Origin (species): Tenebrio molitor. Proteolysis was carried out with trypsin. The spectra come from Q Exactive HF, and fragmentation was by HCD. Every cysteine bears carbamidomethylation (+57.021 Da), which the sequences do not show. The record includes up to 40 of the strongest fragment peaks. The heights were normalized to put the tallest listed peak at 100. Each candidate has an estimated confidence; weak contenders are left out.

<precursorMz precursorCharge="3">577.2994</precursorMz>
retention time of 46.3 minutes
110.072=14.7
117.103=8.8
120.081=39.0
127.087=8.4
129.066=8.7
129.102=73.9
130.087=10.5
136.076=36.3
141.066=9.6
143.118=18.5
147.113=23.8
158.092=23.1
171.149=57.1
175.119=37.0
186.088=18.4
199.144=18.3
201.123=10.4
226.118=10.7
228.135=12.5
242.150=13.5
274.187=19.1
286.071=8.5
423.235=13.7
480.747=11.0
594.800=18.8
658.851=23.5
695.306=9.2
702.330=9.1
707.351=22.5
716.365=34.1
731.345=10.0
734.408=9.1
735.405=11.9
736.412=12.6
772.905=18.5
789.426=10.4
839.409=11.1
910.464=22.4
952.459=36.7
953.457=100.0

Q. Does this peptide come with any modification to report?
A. Modifications to report: none.

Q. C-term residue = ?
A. Residue: arginine (R).

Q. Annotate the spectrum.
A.
- 175.12: y1 +R
- 423.24: y7^2
- 480.75: y8^2 +D
- 594.80: y10^2 +LD
- 658.85: y11^2 +K
- 716.37: y12^2 +D
- 772.91: y13^2 +I
- 186.09: b2 +NA
- 707.35: y12-H2O^2
- 158.09: a2

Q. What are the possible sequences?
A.
1. NAIDKLDDTELNGRR	99%

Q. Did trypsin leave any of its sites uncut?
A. 2, C-terminal to K5 and R14.

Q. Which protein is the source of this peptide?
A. RRM domain-containing protein (GEV33_002111, A0A8J6HTY3), residues 160 to 174.

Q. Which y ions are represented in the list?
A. y1, y7, y8, y10, y11, y12 and y13.

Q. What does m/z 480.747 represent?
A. The peak at m/z 480.747 is y8^2: the last 8 residues (DTELNGRR), charge 2+.